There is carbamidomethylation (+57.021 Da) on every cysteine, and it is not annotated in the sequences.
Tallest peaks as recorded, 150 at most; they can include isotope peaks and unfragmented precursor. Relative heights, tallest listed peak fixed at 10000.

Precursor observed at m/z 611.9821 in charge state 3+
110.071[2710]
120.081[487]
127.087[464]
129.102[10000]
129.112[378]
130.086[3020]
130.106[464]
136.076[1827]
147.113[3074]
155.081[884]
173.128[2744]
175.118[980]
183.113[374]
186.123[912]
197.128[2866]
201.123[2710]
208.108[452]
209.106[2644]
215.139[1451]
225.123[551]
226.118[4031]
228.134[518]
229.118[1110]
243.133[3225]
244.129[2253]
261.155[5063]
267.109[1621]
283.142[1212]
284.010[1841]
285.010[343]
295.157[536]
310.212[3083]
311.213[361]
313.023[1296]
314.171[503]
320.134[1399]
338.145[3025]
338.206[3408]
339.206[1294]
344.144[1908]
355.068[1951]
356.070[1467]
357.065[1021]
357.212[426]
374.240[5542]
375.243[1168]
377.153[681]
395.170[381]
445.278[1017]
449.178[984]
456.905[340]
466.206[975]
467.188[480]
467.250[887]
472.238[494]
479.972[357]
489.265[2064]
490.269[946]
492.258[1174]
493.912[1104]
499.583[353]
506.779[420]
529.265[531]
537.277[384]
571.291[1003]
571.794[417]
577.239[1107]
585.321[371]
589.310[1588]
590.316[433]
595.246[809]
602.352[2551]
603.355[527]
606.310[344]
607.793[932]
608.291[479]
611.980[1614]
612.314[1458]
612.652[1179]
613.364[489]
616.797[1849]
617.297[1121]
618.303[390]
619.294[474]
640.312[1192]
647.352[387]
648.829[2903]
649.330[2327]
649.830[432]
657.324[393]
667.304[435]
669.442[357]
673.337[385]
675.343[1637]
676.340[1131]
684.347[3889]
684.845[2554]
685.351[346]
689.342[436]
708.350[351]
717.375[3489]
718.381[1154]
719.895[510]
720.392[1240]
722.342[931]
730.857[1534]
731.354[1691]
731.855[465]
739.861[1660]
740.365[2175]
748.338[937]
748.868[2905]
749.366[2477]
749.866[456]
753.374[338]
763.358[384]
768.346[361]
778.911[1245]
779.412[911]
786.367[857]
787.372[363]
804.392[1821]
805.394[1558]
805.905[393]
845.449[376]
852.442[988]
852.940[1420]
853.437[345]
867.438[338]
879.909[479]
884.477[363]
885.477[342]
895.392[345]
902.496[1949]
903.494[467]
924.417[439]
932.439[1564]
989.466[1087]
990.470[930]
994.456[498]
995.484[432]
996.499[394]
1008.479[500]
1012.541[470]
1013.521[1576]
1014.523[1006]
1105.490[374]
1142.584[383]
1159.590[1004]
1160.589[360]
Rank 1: (-17.03)-QLIEAHEQGKDIDLNK (99%)
Modified residues: cyclisation to pyroglutamate on the N-terminus
Elemental formula: C79H128N22O28
Calculated monoisotopic mass: 1832.9268 Da
Error: -1.3 ppm
Bonds covered: 14 of 15
Protein: Elongator complex protein 3 (ELP3, Q9H9T3)
Residues: 25-40
Order taken from the database: Q1-L2
Interpreted peaks:
  110.071 immonium H
  129.102 y1-H2O
  130.086 y1-NH3
  130.106 y1-H2O isotope
  147.113 y1
  186.123 int(GK)
  197.128 a2
  201.123 int(DI-CO)
  215.139 int(IE-CO)
  225.123 b2
  228.134 int(LN)
  229.118 int(DI)
  243.133 int(IE)
  244.129 y2-NH3
  261.155 y2
  267.109 int(HE)
  310.212 a3
  311.213 a3 isotope
  314.171 int(IEA)
  320.134 int(EAH-H2O)
  338.145 int(EAH)
  338.206 b3
  344.144 int(DID)
  357.212 y3-NH3
  374.240 y3
  375.243 y3 isotope
  466.206 int(AHEQ)
  467.188 int(EAHE)
  467.250 b4
  472.238 y4-NH3
  489.265 y4
  490.269 y4 isotope
  499.583 y13+++
  506.779 y9-H2O++
  537.277 y14+++
  571.291 y10-H2O++
  571.794 y10-H2O++ isotope
  585.321 y5-NH3
  602.352 y5
  603.355 y5 isotope
  606.310 prec-NH3+++
  607.793 b11-H2O++
  608.291 b11-H2O++ isotope
  611.980 prec+++
  612.314 prec+++ isotope
  612.652 prec+++ 2nd isotope
  616.797 b11++
  617.297 b11++ isotope
  640.312 y11-NH3++
  647.352 a6
  648.829 y11++
  649.330 y11++ isotope
  649.830 y11++ 2nd isotope
  673.337 b12++
  675.343 b6
  676.340 b6 isotope
  684.347 y12++
  684.845 y12++ isotope
  685.351 y12++ 2nd isotope
  717.375 y6
  718.381 y6 isotope
  722.342 b13-NH3++
  730.857 b13++
  731.354 b13++ isotope
  731.855 b13++ 2nd isotope
  739.861 y13-H2O++
  740.365 y13-H2O++ isotope
  748.868 y13++
  749.366 y13++ isotope
  749.866 y13++ 2nd isotope
  786.367 b7-H2O
  787.372 b7-H2O isotope
  804.392 b7
  805.394 b7 isotope
  852.940 y15-H2O++
  853.437 y15-H2O++ isotope
  884.477 y8-H2O
  885.477 y8-H2O isotope
  902.496 y8
  903.494 y8 isotope
  932.439 b8
  989.466 b9
  990.470 b9 isotope
  1012.541 y9-H2O
  1013.521 y9-NH3
  1014.523 y9-NH3 isotope
  1159.590 y10
  1160.589 y10 isotope

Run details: Biological source: Homo sapiens. enzyme=trypsin. Fragmentation was done with HCD.